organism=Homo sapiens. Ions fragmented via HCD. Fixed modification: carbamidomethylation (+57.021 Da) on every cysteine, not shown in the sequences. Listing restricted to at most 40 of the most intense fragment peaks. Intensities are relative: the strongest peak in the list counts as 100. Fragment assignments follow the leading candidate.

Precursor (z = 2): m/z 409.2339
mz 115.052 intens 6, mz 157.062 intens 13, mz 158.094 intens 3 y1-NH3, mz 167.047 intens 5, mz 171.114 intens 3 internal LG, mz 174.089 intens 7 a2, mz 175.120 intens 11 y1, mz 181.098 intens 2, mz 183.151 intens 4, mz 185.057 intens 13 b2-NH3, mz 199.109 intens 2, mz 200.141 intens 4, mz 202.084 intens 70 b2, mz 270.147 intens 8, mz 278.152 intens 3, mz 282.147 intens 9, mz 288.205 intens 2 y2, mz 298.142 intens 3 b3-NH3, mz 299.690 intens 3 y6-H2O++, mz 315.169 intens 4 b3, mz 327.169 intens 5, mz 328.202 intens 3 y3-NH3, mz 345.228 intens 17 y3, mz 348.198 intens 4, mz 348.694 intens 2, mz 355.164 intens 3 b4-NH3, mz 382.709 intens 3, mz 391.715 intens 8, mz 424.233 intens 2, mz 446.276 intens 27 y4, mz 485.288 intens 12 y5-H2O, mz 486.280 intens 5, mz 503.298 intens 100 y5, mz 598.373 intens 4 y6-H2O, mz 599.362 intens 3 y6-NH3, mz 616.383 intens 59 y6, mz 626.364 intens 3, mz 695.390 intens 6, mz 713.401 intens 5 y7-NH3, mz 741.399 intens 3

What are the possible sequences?
SNLGTGLR (99%)

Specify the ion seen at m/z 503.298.
For m/z 503.298, the assignment is y5: the last 5 residues (GTGLR), charge 1+.

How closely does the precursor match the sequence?
m/z calculated: 409.2300. Resulting error: +9.6 ppm.